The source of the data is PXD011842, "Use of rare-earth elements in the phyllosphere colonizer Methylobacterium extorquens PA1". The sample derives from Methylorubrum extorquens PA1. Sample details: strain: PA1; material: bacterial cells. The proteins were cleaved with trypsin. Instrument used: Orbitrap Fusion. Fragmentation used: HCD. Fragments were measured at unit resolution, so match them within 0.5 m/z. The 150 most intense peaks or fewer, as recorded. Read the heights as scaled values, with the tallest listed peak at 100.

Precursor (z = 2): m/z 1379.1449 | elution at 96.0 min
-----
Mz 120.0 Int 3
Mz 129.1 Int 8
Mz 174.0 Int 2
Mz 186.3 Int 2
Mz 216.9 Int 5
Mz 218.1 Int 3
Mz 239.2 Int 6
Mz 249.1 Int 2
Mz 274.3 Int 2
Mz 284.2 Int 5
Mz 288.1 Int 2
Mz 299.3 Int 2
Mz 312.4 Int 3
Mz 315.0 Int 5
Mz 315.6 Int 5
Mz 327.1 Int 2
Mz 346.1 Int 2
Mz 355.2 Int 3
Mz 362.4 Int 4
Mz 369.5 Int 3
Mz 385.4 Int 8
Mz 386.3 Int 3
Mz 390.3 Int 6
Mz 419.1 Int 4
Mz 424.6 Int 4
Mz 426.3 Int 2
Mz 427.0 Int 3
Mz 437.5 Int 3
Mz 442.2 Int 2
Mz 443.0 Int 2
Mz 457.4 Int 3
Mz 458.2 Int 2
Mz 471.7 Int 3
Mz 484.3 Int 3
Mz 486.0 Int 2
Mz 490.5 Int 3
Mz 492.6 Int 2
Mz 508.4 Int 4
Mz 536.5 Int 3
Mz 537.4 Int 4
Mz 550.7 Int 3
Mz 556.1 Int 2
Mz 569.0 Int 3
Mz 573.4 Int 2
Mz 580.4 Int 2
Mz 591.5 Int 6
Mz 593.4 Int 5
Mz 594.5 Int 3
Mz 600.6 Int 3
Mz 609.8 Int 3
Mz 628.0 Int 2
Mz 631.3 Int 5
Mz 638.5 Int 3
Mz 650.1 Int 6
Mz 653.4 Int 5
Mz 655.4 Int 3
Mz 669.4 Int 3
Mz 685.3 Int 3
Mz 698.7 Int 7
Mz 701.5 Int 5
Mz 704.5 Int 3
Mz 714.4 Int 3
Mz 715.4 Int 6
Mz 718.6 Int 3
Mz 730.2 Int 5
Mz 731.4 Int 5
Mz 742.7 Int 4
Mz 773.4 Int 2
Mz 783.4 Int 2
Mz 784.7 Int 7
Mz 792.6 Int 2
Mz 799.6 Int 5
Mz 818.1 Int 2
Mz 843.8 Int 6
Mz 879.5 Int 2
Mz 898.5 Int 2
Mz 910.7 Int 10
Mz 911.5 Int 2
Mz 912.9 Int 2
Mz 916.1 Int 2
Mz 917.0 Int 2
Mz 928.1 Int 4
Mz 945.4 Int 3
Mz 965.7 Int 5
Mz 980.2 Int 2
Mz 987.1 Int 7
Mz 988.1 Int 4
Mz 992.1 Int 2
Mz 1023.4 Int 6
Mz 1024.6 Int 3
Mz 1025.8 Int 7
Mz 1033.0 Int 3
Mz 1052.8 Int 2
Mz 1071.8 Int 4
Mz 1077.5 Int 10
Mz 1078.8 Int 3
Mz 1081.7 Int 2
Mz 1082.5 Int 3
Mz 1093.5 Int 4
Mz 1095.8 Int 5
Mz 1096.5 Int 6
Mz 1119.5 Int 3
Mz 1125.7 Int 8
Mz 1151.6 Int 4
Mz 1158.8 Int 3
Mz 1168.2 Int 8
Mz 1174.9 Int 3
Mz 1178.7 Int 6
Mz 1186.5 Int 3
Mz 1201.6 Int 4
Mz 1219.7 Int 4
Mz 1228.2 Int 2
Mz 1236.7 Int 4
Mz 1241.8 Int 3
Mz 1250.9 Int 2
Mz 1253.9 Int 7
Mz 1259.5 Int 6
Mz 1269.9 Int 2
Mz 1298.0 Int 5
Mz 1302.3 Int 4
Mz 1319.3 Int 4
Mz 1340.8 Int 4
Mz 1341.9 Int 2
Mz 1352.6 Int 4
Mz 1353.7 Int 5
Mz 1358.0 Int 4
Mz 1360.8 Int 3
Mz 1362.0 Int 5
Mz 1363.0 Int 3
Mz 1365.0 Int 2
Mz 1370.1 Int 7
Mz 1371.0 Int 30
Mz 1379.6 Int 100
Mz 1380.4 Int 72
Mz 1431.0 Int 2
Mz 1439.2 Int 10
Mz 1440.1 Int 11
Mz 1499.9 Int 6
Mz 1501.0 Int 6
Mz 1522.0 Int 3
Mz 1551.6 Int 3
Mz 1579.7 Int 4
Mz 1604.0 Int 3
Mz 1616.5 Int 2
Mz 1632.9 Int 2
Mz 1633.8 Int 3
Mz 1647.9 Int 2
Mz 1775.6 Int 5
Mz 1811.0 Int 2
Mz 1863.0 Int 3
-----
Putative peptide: EFFGSSQLSQFMDQTNPLSEVTHK
Confidence in the match: high
Formula: C121H181N31O41S
Calculated mass: 2756.2752 Da
Bonds covered: 10 of 23
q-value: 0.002
Peak annotations:
- y3+, 385.4
- y4+, 484.3
- y8+, 910.7
- y9+, 1024.6
- y10+, 1125.7
- y11+, 1253.9
- y13+, 1499.9
- y19++, 1095.8
- b6+, 655.4
- b7+, 783.4
- b14+, 1632.9
- b8-NH3+, 879.5
- b9-H2O+, 965.7
- y3+ iso1, 386.3
- y8+ iso1, 911.5
- y13+ iso1, 1501.0